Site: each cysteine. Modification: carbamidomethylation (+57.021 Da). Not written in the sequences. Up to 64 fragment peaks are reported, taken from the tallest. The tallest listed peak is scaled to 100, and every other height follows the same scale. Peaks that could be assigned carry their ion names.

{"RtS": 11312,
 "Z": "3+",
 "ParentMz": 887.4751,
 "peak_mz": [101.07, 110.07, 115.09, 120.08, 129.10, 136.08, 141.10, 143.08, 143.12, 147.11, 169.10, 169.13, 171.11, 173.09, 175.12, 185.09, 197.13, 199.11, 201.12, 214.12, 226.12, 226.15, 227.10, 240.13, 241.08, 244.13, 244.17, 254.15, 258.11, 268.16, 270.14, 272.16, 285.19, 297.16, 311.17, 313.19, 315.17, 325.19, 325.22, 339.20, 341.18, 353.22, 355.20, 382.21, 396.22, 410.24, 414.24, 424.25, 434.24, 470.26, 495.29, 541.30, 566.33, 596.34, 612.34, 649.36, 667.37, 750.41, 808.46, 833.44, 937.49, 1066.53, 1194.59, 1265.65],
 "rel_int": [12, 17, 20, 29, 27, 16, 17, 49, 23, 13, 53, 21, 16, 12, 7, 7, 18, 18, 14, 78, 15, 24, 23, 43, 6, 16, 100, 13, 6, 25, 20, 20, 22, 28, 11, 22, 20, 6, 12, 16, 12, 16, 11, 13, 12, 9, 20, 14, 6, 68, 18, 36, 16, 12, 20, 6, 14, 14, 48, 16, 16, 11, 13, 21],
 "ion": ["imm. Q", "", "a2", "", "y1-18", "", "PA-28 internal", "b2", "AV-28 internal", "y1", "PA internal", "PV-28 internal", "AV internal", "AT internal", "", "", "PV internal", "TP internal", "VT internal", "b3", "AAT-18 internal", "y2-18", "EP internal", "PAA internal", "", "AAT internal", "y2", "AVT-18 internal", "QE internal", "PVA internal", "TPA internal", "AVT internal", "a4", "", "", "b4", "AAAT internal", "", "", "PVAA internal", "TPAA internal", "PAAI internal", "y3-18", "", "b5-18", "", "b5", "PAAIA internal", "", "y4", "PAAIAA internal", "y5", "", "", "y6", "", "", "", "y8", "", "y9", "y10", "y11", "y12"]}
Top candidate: AAAVTPAAIAAATTTLAQEEPVAAPEPK (confidence 0.99)
Modified residues: none | Elemental formula: C117H194N30O40 | Monoisotopic mass: 2659.4069 Da | Error: -1.3 ppm | Species: Homo sapiens | Observed mass: 2659.403 Da | Residues the ladder does not order: P6-L16, P21-V22, P25-E26

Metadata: Sample species: Homo sapiens. Sample details: strain: HUVEC (primary human umbilical vein endothelial cells); material: endothelial cells; treatment: interleukin 1-beta; extract: nuclear protein fraction; method: label-free DDA, Q Exactive. Fragment ions were generated by HCD.